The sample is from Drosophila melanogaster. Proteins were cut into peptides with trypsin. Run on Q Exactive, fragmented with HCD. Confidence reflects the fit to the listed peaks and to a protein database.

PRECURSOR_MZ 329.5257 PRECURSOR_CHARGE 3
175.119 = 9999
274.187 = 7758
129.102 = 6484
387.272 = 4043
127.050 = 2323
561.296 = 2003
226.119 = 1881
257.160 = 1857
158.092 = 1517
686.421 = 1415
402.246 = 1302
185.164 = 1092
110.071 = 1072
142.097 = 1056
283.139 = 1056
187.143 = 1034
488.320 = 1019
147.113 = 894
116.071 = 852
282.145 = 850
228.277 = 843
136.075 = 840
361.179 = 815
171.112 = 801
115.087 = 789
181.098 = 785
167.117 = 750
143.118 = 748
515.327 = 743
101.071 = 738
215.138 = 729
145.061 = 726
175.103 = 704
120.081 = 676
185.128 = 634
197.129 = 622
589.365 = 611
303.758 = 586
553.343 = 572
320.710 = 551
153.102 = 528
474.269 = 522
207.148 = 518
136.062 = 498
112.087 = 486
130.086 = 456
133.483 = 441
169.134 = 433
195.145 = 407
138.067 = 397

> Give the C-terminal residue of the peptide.
Arginine (R).

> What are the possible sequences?
GDKPTTIVR
Certainty: almost certain
Other possibilities: nothing close

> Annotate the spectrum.
* 112.087 = imm R-NH3
* 145.061 = a(2)
* 158.092 = y(1)-NH3
* 175.119 = y(1)
* 187.143 = internal-TI-CO
* 197.129 = internal-TI-H2O
* 215.138 = internal-TI
* 257.160 = y(2)-NH3
* 274.187 = y(2)
* 283.139 = b(3)-H2O
* 387.272 = y(3)
* 488.320 = y(4)
* 589.365 = y(5)
* 686.421 = y(6)

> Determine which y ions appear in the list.
y1, y2, y3, y4, y5 and y6.

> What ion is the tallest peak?
Identity of m/z 175.119: y(1) - the last residue (R), charge 1+.

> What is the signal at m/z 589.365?
The identity of the m/z 589.365 peak is y(5): the last 5 residues (TTIVR), charge 1+.